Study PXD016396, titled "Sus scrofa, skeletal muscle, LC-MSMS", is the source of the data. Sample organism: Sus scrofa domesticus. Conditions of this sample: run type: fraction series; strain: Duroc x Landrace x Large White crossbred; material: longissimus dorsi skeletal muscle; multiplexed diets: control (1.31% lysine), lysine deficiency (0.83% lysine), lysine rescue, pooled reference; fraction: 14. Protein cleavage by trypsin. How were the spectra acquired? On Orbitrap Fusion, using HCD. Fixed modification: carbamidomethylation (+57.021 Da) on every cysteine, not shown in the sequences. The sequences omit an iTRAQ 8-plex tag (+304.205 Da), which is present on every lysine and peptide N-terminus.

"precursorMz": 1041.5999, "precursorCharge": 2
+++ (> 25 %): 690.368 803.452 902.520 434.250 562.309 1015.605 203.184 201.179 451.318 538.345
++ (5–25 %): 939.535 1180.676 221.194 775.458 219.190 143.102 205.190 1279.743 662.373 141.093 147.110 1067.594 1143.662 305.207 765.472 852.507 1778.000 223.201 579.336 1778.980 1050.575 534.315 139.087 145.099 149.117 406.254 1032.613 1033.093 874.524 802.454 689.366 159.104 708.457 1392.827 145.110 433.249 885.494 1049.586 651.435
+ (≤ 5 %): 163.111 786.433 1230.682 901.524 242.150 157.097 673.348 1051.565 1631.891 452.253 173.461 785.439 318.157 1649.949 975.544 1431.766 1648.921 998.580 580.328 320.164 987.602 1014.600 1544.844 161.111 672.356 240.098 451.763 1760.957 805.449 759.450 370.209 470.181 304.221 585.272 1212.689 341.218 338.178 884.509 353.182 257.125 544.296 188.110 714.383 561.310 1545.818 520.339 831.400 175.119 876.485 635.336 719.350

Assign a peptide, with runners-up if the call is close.
EQQIVIQSSGGLSK
Estimated confidence: near certain, 99%
Next best: none close

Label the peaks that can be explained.
y1 +K: 451.318
y2 +S: 538.345
y3 +L: 651.435
y4 +G: 708.457
y5 +G: 765.472
y6 +S: 852.507
y7 +S: 939.535
y8 +Q: 1067.594
y9 +I: 1180.676
y10 +V: 1279.743
y11 +I: 1392.827
b1 +E: 434.250
b2 +Q: 562.309
b3 +Q: 690.368
b4 +I: 803.452
b5 +V: 902.520
b6 +I: 1015.605
b7 +Q: 1143.662
b8 +S: 1230.682
b11 +SGG: 1431.766
b12 +L: 1544.844
b13 +S: 1631.891
y2-H2O: 520.339
y8-H2O: 1049.586
y8-NH3: 1050.575
b2-H2O: 544.296
b3-H2O: 672.356
b3-NH3: 673.348
b4-H2O: 785.439
b4-NH3: 786.433
b5-H2O: 884.509
b5-NH3: 885.494
b6-NH3: 998.580
b8-H2O: 1212.689
a1: 406.254
a2: 534.315
a3: 662.373
a4: 775.458
a5: 874.524
a6: 987.602
precursor-NH3++: 1033.093
QI internal: 242.150
QQ internal: 257.125
QIV internal: 341.218
QQI internal: 370.209

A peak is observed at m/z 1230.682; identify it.
The ion observed at m/z 1230.682 is b8. It represents the first 8 residues (EQQIVIQS), charge 1+.

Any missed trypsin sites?
Missed sites: 0.

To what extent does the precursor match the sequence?
Theoretical m/z = 1041.6044, thus error = -4.3 ppm.

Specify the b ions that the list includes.
b1, b2, b3, b4, b5, b6, b7, b8, b11, b12 and b13.